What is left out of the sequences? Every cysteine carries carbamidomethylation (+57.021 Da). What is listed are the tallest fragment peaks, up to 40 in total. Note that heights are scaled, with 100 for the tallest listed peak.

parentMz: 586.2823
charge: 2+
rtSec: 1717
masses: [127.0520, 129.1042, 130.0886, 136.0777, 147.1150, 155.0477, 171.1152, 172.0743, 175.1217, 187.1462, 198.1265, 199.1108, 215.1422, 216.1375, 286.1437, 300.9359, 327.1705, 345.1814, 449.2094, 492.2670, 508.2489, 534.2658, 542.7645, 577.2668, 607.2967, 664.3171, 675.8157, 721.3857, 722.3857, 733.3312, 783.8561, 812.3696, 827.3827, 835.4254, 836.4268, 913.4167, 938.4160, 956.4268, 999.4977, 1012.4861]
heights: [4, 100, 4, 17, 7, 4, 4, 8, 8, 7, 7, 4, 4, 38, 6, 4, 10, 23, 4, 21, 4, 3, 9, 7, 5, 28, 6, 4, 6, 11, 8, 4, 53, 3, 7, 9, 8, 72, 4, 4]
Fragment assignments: imm(Y) = 136.0777; y1 = 175.1217; b2-H2O = 198.1265; b2-NH3 = 199.1108; b2 = 216.1375; b3-H2O = 327.1705; b3 = 345.1814; y4 = 492.2670; b4 = 508.2489; y9++ = 542.7645; y5 = 607.2967; y6 = 664.3171; y7 = 827.3827; y8-H2O = 938.4160; y8 = 956.4268
Suggested sequence: SKEYGDMSVR (0.99)
Modifications: none | Monoisotopic mass: 1170.5339 Da | Error: +13.8 ppm | Share of listed intensity explained: 57% | Cleavages seen: 7 of 9 | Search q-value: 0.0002 | Species: Carnobacterium maltaromaticum

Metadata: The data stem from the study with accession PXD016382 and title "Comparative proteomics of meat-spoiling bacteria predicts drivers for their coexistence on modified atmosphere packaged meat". Sample details: material: bacterial cells; medium: meat simulation medium; time: exponential growth phase. enzyme=trypsin. Instrument and fragmentation method: Q Exactive HF-X, HCD.